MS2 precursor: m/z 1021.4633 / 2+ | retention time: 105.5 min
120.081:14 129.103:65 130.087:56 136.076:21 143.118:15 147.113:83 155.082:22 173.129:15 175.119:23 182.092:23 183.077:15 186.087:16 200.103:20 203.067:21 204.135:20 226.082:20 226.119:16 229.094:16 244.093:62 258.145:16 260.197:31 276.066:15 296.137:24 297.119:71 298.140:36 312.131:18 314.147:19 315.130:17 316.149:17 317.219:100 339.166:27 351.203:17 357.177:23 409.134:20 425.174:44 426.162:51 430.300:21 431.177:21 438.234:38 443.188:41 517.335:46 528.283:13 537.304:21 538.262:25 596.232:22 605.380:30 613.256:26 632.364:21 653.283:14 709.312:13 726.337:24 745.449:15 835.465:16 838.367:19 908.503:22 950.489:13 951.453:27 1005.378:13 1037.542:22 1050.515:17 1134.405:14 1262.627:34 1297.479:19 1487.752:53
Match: DSIDC(+57.02)YNHEYIDSIGLK
Certainty: almost certain, 99%
PTMs: carbamidomethylation on C5 | Chemical formula: C88H132N22O32S | Calculated mass: 2040.9099 Da | Precursor mass error: +1.1 ppm | Share of listed intensity explained: 38% | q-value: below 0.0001 | From protein: Plasmid-related membrane protein (PMI2454, B4EWS1) | Residues: 115-131 | Stretches of unproven order: D1-S2, C5-H8
Annotation:
  129.103 y1-H2O
  130.087 y1-NH3
  136.076 imm Y
  147.113 y1
  203.067 b2
  258.145 int(SIG)
  260.197 y2
  298.140 b3-H2O
  316.149 b3
  317.219 y3
  430.300 y4
  431.177 b4
  517.335 y5
  632.364 y6
  745.449 y7
  908.503 y8
  1005.378 b8
  1037.542 y9
  1134.405 b9
  1297.479 b10
Likely interfering peptide: QANELPGAPSQDNAIVSFGK/2 at m/z 1022.01, with b2 200.103, y2 204.135, b3 314.147, y3 351.203, y4 438.234, b4 443.188, y5 537.304, y8 835.465, y9 950.489, y15 1487.752

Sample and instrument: The study's record names Candida albicans and Proteus mirabilis HI4320. Recorded for this sample: strain: HI4320; medium: KBM cell culture medium; treatment: none (unconditioned medium); time: 5 h. Digestion protease: trypsin. The peptides were measured on Q Exactive HF.